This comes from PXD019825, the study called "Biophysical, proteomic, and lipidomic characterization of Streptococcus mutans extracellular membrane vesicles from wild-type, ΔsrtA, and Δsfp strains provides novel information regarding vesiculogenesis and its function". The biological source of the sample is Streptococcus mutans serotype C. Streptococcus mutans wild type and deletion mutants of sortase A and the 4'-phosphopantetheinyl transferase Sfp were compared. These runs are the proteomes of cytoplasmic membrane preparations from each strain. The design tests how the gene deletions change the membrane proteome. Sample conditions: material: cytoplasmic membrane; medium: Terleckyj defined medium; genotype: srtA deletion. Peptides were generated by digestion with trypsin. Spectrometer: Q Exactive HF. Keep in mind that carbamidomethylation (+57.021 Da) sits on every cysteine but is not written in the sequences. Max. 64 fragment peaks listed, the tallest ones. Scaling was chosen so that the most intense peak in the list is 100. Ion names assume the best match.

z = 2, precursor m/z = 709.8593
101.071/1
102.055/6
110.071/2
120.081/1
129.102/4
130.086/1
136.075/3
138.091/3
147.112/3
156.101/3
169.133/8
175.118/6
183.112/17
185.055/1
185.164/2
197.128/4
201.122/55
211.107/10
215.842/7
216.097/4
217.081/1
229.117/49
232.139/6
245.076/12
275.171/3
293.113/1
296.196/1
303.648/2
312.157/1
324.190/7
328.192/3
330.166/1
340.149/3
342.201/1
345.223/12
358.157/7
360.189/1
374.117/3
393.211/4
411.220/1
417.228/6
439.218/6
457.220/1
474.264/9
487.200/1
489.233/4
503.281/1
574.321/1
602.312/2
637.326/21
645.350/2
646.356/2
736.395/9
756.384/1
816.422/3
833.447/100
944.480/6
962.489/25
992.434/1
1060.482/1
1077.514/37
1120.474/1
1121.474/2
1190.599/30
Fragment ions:
  102.055 a1
  136.075 immonium Y
  169.133 int. PV-CO
  175.118 y1
  197.128 int. PV
  201.122 a2
  211.107 b2-H2O
  217.081 int. DE-CO
  229.117 b2
  232.139 y2
  245.076 int. DE
  293.113 int. YE
  324.190 b3-H2O
  328.192 y3-NH3
  340.149 int. LDE-H2O
  342.201 b3
  345.223 y3
  358.157 int. LDE
  360.189 y6-NH3++
  417.228 y7++
  439.218 b4-H2O
  474.264 y4
  489.233 int. EPVY
  602.312 int. PVYEL
  637.326 y5
  736.395 y6
  816.422 y7-NH3
  833.447 y7
  944.480 y8-H2O
  962.489 y8
  1060.482 y9-NH3
  1077.514 y9
  1190.599 y10
Peptide candidates:
1) EVLDEPVYELGR (99%)
Modified residues: none | Elemental formula: C63H99N15O22 | Backbone bonds with an ion: 10 of 11 | From protein: Phosphoribosylformylglycinamidine cyclo-ligase (purM, Q8DWL1) | Protein positions: 317-328 | Observed mass: 1417.704 Da | Stretches of unproven order: E1-V2